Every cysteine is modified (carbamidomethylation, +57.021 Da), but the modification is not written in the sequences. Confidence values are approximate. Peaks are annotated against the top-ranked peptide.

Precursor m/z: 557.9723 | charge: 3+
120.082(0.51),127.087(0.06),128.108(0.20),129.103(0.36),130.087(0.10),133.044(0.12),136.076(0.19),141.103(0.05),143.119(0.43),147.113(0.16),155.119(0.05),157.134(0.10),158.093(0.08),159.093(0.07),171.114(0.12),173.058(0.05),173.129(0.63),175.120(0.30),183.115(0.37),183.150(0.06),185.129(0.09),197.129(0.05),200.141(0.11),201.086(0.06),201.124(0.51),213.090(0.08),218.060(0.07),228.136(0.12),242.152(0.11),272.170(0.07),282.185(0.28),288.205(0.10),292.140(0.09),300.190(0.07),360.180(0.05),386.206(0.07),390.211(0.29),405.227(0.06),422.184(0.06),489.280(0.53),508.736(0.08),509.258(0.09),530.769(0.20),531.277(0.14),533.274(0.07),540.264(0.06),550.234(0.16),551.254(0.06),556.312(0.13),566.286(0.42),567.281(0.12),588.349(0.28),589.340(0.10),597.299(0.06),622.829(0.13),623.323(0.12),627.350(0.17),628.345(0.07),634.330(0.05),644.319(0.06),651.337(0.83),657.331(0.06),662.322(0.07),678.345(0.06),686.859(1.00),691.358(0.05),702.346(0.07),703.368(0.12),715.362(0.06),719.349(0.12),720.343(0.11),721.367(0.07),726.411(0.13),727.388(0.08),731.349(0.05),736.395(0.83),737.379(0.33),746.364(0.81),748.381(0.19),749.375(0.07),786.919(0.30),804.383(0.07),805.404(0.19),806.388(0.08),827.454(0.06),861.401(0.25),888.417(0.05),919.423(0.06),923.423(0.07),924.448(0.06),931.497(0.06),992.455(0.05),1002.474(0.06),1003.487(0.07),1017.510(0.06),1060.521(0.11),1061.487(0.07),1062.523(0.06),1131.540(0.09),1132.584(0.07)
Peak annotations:
175.120  y1 +R
422.184  y3 +CS
550.234  y4 +Q
746.364  y6 +PV
861.401  y7 +D
1003.487  y8 +K(me)
1060.521  y9 +G
530.769  y9(2+)
1131.540  y10 +A
566.286  y10(2+)
622.829  y11(2+) +L
651.337  y12(2+) +G
686.859  y13(2+) +A
736.395  y14(2+) +V
786.919  y15(2+) +T
201.124  b2 +VT
300.190  b3 +V
158.093  y1-NH3
678.345  y13-NH3(2+)
727.388  y14-H2O(2+)
183.115  b2-H2O
282.185  b3-H2O
173.129  a2
143.119  VA-CO internal
157.134  LA-CO internal
171.114  VA internal
185.129  LA internal
197.129  PV internal
200.141  GK(me) internal
213.090  DP internal
228.136  VQ internal
242.152  AGL internal
386.206  AGK(me)D internal
133.044  C(cam) immonium
Match: VTVAGLAGK(me)DPVQCSR [0.85]
Formula: C70H122N22O23S
Backbone bonds with an ion: 13 of 15
Species: Homo sapiens

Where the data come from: Taxonomy: Homo sapiens. Conditions of this sample: material: kidney biopsy, formalin-fixed paraffin-embedded; clinical group: focal segmental glomerulosclerosis (children). Protease for the digest: trypsin. Recorded with HCD fragmentation (instrument: Q Exactive HF).